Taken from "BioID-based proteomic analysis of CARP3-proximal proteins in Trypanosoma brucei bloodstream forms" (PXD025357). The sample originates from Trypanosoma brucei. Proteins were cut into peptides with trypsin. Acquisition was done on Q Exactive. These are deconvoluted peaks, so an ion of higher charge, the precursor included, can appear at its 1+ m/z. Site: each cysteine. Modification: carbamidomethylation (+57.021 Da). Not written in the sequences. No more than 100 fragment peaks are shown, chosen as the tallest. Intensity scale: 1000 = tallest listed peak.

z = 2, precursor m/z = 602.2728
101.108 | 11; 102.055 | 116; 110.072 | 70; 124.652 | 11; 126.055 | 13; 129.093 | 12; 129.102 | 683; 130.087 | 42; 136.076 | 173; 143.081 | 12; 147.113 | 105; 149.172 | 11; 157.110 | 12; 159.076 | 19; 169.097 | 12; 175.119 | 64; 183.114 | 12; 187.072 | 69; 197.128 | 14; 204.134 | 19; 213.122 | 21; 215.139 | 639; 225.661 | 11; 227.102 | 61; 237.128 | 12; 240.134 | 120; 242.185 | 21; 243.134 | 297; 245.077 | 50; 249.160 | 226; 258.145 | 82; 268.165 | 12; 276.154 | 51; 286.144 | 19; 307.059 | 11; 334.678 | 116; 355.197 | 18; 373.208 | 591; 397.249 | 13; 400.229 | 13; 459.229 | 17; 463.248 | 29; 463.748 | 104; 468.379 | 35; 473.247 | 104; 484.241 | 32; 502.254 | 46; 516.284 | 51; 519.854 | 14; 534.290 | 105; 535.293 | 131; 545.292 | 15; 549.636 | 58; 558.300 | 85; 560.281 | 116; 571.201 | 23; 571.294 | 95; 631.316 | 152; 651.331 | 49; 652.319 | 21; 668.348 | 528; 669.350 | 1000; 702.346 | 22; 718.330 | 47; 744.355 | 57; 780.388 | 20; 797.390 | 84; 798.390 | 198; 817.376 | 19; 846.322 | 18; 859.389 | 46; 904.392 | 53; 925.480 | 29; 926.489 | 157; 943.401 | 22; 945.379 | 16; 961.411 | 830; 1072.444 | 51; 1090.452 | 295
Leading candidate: IEGGEDTEPEK
Assignment confidence: 99%
Not ruled out: none close
PTMs: none | Chemical formula: C49H78N12O23 | Monoisotopic mass: 1202.5303 Da | Error: +0.6 ppm | Backbone bonds with an ion: 8 of 10 | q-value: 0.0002 | Source protein: RNA-binding protein, putative (Tb10.61.3200, Q388M7) | Location: 296-306 | Species: Trypanosoma brucei
Fragment ions:
y1 147.113
y2 276.154
y3 373.208
y4 502.254
y6 718.330
y8 904.392
y9 961.411
y10 1090.452
b2 243.134
y1-H2O 129.102
y1-NH3 130.087
y2-H2O 258.145
y3-H2O 355.197
y4-H2O 484.241
y9-H2O 943.401
y10-H2O 1072.444
a2 215.139
imm(K) 101.108
imm(E) 102.055